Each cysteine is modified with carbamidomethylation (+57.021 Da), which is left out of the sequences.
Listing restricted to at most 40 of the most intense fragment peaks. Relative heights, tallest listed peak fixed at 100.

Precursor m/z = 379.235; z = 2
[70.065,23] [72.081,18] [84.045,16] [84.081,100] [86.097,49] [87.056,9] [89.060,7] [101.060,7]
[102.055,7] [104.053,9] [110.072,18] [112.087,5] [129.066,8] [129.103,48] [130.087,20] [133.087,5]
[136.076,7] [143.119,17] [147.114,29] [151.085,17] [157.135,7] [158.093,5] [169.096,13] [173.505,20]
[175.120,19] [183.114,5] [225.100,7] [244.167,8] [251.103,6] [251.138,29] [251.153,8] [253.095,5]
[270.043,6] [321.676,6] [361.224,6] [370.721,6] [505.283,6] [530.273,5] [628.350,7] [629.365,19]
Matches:
* KGSIAGPK 90%
Mods: none
Calculated mass: 756.4494 Da
Explained intensity: 52%
Bond coverage: 3 of 7
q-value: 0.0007
Species: Saccharomyces cerevisiae
Precursor neutral mass: 756.455 Da
Residues whose order the peaks leave open: G2-G6
Assigned peaks:
84.081,Imm-K-17
86.097,Imm-L/I
129.103,y1-18
147.114,y1
70.065,Imm-P
130.087,y1-17
629.365,y7
169.096,b2-17
244.167,y2
370.721,precursor-17^2+

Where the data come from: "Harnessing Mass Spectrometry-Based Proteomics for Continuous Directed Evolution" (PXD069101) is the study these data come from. Sample from Saccharomyces cerevisiae. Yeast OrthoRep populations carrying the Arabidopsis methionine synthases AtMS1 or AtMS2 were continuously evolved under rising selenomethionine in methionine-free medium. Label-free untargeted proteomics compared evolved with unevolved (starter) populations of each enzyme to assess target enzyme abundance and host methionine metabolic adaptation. The sample: method: nano C18 LC, Orbitrap Fusion DDA, label-free. Digestion protease: trypsin. MS2 fragmentation method: HCD.